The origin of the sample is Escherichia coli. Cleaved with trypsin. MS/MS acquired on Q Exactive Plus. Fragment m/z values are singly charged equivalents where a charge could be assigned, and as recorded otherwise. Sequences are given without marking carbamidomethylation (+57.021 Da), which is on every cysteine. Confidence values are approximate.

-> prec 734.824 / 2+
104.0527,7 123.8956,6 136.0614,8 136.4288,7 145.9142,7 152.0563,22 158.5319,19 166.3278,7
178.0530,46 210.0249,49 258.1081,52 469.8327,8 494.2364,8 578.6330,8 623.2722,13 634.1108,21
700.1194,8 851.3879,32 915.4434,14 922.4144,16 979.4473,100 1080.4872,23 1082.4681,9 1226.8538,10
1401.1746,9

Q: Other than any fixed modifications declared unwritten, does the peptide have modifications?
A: Yep: oxidation on M12.

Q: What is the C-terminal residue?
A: Arginine, symbol R.

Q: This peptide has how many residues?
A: 14 amino acid residues.

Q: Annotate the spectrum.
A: 104.05 [imm M], 258.11 [b3], 494.24 [y4], 623.27 [y5], 851.39 [y7], 915.44 [y9-CH4SO], 922.41 [y8], 979.45 [y9], 1080.49 [y10]

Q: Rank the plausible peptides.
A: AADMTGADIEAM(ox)TR (99%)

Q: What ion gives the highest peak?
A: m/z 979.4473 is assigned as y9, that is, the last 9 residues (GADIEAMTR), charge 1+.

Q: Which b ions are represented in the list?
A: b3.